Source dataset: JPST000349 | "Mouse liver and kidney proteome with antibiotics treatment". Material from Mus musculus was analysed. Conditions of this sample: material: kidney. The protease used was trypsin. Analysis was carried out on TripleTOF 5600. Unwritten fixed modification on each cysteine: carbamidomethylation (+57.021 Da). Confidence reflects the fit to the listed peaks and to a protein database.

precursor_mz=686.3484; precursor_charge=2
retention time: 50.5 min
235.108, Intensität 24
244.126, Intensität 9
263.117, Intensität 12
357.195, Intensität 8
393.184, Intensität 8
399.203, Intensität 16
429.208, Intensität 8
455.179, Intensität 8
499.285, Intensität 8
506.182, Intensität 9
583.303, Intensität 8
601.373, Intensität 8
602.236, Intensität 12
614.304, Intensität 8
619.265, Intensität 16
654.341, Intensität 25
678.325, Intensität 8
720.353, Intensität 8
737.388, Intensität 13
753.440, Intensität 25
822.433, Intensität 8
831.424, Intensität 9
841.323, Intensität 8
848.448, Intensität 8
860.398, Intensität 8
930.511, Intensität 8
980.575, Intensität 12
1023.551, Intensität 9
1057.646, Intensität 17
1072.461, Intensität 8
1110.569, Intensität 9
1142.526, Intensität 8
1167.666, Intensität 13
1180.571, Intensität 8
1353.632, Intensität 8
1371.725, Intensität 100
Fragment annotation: {"y3": 399.203, "y7": 753.440, "b4": 506.182, "b5": 619.265, "b8": 860.398, "b10": 1110.569, "y2-H2O": 244.126, "b5-NH3": 602.236, "a2": 235.108}
Plausible peptides:
1. DFENLVAAIHDK [90%]
Chemical formula: C61H94N16O20
Monoisotopic mass: 1370.6830 Da
Cleavages seen: 5 of 11
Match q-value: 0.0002
From protein: Amino acid transporter heavy chain SLC3A1 (Slc3a1, Q91WV7)
Residues: 191-202